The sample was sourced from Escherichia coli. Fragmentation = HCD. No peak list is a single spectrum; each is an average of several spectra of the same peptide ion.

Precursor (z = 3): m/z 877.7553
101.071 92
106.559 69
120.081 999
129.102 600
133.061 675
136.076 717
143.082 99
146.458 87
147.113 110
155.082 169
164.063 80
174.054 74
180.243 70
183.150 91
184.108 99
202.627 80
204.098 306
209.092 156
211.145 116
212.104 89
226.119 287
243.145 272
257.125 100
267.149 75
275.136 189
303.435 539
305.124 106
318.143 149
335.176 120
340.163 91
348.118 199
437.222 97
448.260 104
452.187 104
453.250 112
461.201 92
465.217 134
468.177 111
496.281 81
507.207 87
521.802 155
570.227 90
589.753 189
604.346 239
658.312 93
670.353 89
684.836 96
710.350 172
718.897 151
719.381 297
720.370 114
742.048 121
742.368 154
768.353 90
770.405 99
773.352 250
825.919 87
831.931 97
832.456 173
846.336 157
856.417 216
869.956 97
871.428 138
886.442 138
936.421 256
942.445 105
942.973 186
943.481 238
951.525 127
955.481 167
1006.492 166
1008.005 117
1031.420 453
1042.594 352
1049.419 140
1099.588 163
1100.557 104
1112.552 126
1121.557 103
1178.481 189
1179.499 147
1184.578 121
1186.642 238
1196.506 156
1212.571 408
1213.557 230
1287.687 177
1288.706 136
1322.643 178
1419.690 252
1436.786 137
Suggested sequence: RSATNGADYYLPGYFVADAFAAYK
Estimated confidence: probable, 90%
PTMs: none | Molecular formula: C123H171N29O36 | Calculated monoisotopic mass: 2630.2442 Da | Matched intensity: 32% | Bond coverage: 9 of 23 | Order taken from the database: R1-A7, Y10-L11, G13-F15, A17-D18, A19-Y23
Explained peaks: 120.081 [F immonium], 129.102 [y1-H2O], 136.076 [Y immonium], 147.113 [y1], 257.125 [b5-NH3++], 318.143 [internal-PGY], 465.217 [internal-PGYF], 658.312 [b7], 670.353 [y6], 710.350 [y13++], 768.353 [y7-NH3], 773.352 [b8], 856.417 [y8], 936.421 [b9], 955.481 [y9], 1184.578 [a11], 1212.571 [b11], 1213.557 [b11 M+1], 1322.643 [y12], 1419.690 [y13]